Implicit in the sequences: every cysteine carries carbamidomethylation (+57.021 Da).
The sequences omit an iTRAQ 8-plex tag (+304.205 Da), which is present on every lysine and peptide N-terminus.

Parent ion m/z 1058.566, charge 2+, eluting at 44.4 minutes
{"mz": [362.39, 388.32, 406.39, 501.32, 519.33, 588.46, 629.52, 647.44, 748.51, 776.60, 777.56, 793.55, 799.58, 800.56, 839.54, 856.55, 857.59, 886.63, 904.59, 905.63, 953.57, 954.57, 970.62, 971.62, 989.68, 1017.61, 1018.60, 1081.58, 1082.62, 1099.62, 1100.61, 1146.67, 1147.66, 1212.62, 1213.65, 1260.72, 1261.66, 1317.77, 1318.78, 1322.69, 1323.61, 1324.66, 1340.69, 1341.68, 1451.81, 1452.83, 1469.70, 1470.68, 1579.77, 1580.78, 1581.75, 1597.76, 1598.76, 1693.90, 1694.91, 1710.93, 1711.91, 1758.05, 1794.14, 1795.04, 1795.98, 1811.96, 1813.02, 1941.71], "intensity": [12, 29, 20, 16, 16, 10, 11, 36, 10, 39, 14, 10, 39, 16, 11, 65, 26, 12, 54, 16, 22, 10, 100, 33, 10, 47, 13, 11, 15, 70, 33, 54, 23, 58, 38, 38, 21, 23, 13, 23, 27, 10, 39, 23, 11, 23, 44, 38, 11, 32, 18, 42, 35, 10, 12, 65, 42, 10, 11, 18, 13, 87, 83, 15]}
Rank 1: TLQEQLENGPNTQLAR 99%
Elemental formula: C82[13C]7H150N27[15N]O31 | Explained intensity: 84% | Bonds covered: 11 of 15 | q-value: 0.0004 | From protein: Ribosome-binding protein 1 (Rrbp1, F1M853) | Protein positions: 832-847 | Neutral mass: 2115.117 Da
Fragment ions:
b1	406.39
b2-H2O	501.32
b2	519.33
y5	588.46
b3-H2O	629.52
b3	647.44
a4	748.51
b4	776.60
b4 isotope	777.56
y7 or y14++	799.58
y8-NH3	839.54
y8	856.55
y8 isotope	857.59
b5-H2O	886.63
b5	904.59
b5 isotope	905.63
y9-NH3	953.57
y9-NH3 isotope	954.57
y9	970.62
y9 isotope	971.62
a6	989.68
b6	1017.61
b6 isotope	1018.60
y10-H2O	1081.58
y10-NH3	1082.62
y10	1099.62
y10 isotope	1100.61
b7	1146.67
b7 isotope	1147.66
y11	1212.62
y11 isotope	1213.65
b8	1260.72
b8 isotope	1261.66
b9	1317.77
b9 isotope	1318.78
y12-H2O	1322.69
y12-NH3	1323.61
y12-NH3 isotope	1324.66
y12	1340.69
y12 isotope	1341.68
y13-H2O	1451.81
y13-NH3	1452.83
y13	1469.70
y13 isotope	1470.68
y14-H2O	1579.77
y14-NH3	1580.78
y14-NH3 isotope	1581.75
y14	1597.76
y14 isotope	1598.76
y15-NH3	1693.90
y15-NH3 isotope	1694.91
y15	1710.93
y15 isotope	1711.91
b13	1758.05

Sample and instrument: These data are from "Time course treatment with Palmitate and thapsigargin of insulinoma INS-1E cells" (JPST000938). The sample analysed here came from Rattus rattus. Sample conditions: material: INS-1E insulinoma cells; strain: INS-1E. The peptides result from digestion with trypsin. The mass spectrometer used was LTQ Orbitrap Velos, with CID as the fragmentation method. Expect fragment mass errors of up to 0.5 m/z.